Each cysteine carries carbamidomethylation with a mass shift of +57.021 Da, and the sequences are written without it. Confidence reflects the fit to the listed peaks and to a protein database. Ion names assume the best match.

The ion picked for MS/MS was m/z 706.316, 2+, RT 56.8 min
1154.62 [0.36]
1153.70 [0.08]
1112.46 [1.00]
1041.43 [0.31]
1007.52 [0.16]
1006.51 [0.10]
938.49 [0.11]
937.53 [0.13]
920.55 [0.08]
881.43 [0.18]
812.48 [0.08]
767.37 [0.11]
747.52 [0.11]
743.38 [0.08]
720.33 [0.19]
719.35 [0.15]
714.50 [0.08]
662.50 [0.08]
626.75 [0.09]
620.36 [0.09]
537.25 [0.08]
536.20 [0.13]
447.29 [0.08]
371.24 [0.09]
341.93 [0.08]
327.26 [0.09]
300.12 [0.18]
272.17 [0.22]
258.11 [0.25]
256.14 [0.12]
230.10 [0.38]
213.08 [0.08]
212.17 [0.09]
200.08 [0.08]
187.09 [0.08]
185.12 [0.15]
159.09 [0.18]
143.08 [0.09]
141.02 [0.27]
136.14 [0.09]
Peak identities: 159.09 -> imm W, 185.12 -> y1, 272.17 -> a2, 300.12 -> b2, 371.24 -> b3, 620.36 -> y4, 767.37 -> y5, 881.43 -> y6, 1041.43 -> y7, 1112.46 -> y8
Peptide call: LWACNFCFQR(+10.01)
Posterior probability: 99%
Also possible: none found
Modified residues: a heavy SILAC label on R10
Molecular formula: C57[13C]6H88N14[15N]4O15S2
Monoisotopic mass: 1410.6201 Da

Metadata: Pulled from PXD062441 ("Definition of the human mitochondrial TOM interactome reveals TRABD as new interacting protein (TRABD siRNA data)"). The sample was sourced from Homo sapiens. Sample conditions: strain: HEK293 Flp-In T-REx; material: whole cell lysate; medium: SILAC DMEM high glucose with 10% dialyzed FBS; time: 72 h after siRNA transfection; silac mix: TRABD siRNA versus non-targeting siRNA. Digestion enzyme: trypsin. These are HCD spectra acquired on Orbitrap Ascend. Fragment m/z values are accurate only to about 0.5.